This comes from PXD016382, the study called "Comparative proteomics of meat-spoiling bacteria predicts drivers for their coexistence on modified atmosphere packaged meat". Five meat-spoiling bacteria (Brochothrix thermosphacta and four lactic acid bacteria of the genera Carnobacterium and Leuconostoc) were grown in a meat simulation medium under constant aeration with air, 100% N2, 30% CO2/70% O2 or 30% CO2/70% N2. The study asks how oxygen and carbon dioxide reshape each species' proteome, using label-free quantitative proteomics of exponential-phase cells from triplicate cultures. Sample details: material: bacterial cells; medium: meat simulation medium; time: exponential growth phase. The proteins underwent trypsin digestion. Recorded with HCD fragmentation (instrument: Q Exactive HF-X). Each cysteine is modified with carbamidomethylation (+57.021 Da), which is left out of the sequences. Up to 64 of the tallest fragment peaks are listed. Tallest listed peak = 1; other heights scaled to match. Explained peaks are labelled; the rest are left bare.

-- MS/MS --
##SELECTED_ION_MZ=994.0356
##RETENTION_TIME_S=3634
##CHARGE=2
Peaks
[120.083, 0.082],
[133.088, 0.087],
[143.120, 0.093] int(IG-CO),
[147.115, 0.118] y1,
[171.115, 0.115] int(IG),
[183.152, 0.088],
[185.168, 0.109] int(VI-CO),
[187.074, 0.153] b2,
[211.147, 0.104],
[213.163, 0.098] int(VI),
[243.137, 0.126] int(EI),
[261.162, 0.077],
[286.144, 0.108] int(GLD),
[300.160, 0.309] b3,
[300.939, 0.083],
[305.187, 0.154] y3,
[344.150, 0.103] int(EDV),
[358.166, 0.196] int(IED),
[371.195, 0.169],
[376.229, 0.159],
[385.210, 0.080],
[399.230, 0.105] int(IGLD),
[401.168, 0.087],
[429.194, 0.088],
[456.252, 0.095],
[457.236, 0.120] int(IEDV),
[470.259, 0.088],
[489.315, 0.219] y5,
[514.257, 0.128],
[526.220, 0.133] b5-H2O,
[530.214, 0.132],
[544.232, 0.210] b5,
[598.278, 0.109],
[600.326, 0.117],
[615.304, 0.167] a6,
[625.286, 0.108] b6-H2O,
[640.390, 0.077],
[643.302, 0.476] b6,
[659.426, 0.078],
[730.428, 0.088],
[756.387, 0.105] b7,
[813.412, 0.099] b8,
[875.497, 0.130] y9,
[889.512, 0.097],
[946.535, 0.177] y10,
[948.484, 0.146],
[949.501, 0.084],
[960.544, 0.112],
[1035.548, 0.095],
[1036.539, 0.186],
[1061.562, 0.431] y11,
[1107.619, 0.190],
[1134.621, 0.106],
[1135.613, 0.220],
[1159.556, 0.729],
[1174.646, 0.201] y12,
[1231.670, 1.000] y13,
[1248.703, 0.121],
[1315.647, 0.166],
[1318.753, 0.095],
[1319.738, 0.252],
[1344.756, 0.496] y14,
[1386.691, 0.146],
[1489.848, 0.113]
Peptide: GEIEDVIGLDASEAVLASAK
ID confidence: 85%
Modified residues: none
Monoisotopic mass: 1986.0157 Da
Cleavages seen: 12 of 19